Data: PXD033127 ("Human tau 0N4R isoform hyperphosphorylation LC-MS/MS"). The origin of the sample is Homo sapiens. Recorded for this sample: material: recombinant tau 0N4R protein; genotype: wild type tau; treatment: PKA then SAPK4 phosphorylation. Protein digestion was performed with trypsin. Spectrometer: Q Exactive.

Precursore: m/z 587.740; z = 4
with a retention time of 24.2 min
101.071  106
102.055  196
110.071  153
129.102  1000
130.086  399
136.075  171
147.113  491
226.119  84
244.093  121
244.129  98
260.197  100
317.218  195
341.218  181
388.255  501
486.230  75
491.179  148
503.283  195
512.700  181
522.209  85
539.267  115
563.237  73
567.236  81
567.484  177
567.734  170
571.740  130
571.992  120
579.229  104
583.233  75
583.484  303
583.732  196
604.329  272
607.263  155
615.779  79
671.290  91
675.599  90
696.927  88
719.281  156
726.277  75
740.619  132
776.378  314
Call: KDQGGYTM[Oxidation]HQDQEGDTDAGLK + a calcium ion in place of two protons (+37.947 Da) (site open)
Confidence: highly likely, 90%
Taxon: Homo sapiens
Fragment annotation: 147.113 y(1), 260.197 y(2), 317.218 y(3), 388.255 y(4), 503.283 y(5), 604.329 y(6), 776.378 y(8), 740.619 y(20)+++, 244.129 b(2), 486.230 b(5), 696.927 b(19)+++, 129.102 y(1)-H2O, 130.086 y(1)-NH3, 226.119 b(2)-H2O, 571.740 prec-CH4SO++++, 583.233 prec-H2O++++, 583.484 prec-NH3++++, 244.093 internal DQ, 101.071 imm. Q, 102.055 imm. E, 110.071 imm. H, 136.075 imm. Y, 571.992 prec-CH4SO++++ isotope, 583.732 prec-NH3++++ isotope